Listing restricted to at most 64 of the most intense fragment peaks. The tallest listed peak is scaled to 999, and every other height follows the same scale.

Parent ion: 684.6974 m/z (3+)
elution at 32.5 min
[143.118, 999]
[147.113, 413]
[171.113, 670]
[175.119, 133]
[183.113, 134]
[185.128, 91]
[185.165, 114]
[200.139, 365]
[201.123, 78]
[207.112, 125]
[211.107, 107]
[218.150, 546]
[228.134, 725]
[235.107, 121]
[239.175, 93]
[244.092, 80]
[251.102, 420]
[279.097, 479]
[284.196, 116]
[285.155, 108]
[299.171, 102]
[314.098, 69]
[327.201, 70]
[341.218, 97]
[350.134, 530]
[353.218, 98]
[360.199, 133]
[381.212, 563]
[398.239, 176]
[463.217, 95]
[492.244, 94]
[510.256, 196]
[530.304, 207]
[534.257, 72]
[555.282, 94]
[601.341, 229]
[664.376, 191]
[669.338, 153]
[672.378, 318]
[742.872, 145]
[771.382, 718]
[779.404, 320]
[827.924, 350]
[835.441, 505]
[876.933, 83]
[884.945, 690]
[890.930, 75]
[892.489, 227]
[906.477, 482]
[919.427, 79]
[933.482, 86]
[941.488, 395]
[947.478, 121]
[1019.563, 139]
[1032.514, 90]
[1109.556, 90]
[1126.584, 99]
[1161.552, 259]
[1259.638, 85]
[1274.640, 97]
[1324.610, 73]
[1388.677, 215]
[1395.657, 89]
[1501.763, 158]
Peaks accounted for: 143.118 is a2, 147.113 is y1, 171.113 is b2, 200.139 is y2-H2O, 201.123 is y2-NH3, 207.112 is int(YA-CO), 218.150 is y2, 228.134 is int(IN), 235.107 is int(YA), 244.092 is int(NE), 284.196 is b3, 285.155 is int(NLG), 327.201 is int(VIN), 341.218 is int(INL), 381.212 is y3, 398.239 is b4, 492.244 is y4-H2O, 510.256 is y4, 555.282 is y9++, 669.338 is y11++, 742.872 is y12++, 771.382 is y13++, 827.924 is y14++, 884.945 is y15++, 941.488 is y16++, 1109.556 is y9
First choice: AVINLGFIDRNESIEYAK
Chance of being right: 0.99
Other possibilities: none
Modifications: none | Elemental formula: C92H146N24O29 | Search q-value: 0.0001 | From protein: Protein translocase subunit SecD (secD, A3DDV9) | Location: 222-239 | Observed mass: 2051.070 Da | Order taken from the database: A1-V2, I8-D9, R10-I14
Apparently also in the isolation window: DYALAYAAGIGAGR (2+, m/z 684.85): 175.119 is y1, 279.097 is b2, 350.134 is b3, 360.199 is y4, 463.217 is b4, 530.304 is y6, 534.257 is b5, 601.341 is y7, 672.378 is y8, 835.441 is y9, 906.477 is y10, 1019.563 is y11

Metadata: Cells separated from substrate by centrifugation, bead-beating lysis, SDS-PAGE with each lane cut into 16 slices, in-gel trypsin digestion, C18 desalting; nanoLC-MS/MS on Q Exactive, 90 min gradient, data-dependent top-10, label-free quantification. Cleavage enzyme: trypsin. Tandem mass spectra were obtained on Q Exactive by means of HCD fragmentation.